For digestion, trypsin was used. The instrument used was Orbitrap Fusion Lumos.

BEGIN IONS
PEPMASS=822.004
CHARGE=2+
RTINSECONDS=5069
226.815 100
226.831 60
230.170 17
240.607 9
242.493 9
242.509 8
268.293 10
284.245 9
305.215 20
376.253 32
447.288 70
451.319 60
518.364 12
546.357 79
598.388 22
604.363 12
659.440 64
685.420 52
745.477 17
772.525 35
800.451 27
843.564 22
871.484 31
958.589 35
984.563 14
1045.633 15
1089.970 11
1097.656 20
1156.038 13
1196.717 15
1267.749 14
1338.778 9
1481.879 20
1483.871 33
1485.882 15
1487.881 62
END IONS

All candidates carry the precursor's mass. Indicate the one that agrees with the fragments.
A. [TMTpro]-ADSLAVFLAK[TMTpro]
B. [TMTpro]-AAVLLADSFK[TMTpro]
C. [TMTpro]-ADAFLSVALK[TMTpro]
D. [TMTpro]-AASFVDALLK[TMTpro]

B fits best. Tally of matched b and y ions: 3 for A, 17 for B, 3 for C and 5 for D.

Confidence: 0.99
Peak labels: 451.319 (y1), 598.388 (y2), 685.420 (y3), 800.451 (y4), 871.484 (y5), 984.563 (y6), 1097.656 (y7), 1196.717 (y8), 1267.749 (y9), 376.253 (b1), 447.288 (b2), 546.357 (b3), 659.440 (b4), 772.525 (b5), 843.564 (b6), 958.589 (b7), 1045.633 (b8), 518.364 (a3), 305.215 (tag ion)